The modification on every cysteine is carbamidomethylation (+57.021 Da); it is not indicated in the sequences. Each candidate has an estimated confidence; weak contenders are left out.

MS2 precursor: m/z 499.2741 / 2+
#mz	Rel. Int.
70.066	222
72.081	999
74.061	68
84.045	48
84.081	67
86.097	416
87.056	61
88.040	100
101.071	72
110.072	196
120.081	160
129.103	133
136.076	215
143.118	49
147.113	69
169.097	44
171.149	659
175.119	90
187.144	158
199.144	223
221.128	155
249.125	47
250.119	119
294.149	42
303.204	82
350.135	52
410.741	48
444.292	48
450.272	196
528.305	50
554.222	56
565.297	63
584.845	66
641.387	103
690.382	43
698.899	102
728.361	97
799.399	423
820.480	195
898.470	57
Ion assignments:
m/z 147.113: y1
m/z 303.204: y3
m/z 450.272: y4
m/z 565.297: y5
m/z 728.361: y6
m/z 799.399: y7
m/z 898.470: y8
m/z 199.144: b2
m/z 129.103: y1-18
m/z 171.149: a2
m/z 350.135: AYD internal
m/z 72.081: imm. V
m/z 84.081: imm. K-17
m/z 88.040: imm. D
m/z 120.081: imm. F
m/z 136.076: imm. Y
What it could be:
- VVAYDFGVK | 0.99
Monoisotopic mass: 996.5280 Da
Cleavages seen: 7 of 8
Neutral mass: 996.534 Da
Order taken from the database: G7-V8

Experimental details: The sample originates from Burkholderia sp. H5.7(2011). The sample: strain: SRS-46; genome: SAMN08567954; material: cells; treatment: untreated (no uranium); dose: 0 µM uranium; time: 1 day; medium: 4 M medium with 0.04% yeast extract. Protein cleavage by trypsin. MS instrument: Q Exactive.